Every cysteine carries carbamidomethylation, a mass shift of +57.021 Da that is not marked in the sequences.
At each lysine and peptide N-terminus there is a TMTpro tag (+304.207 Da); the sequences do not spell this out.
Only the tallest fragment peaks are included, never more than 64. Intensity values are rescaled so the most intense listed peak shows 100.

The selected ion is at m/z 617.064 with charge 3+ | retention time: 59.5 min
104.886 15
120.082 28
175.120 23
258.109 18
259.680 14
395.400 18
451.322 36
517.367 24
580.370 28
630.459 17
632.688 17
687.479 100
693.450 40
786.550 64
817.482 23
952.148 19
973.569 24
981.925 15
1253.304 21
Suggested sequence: VLLGVIQELEK
Probability: 0.99
Share of listed intensity explained: 60% | From protein: Inhibitory synaptic factor 2A (Insyn2a, Q3USH1) | Residues: 369-379 | Species: Mus musculus
Interpreted peaks:
687.48	b4
786.55	b5
693.45	y3
451.32	y1
580.37	y2
517.37	b2
258.11	int QE
630.46	b3

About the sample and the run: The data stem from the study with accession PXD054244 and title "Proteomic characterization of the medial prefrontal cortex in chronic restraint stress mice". The material is from Mus musculus. Experimental condition: material: medial prefrontal cortex. The peptides come from proteins digested with trypsin. Data were collected on Orbitrap Fusion Lumos.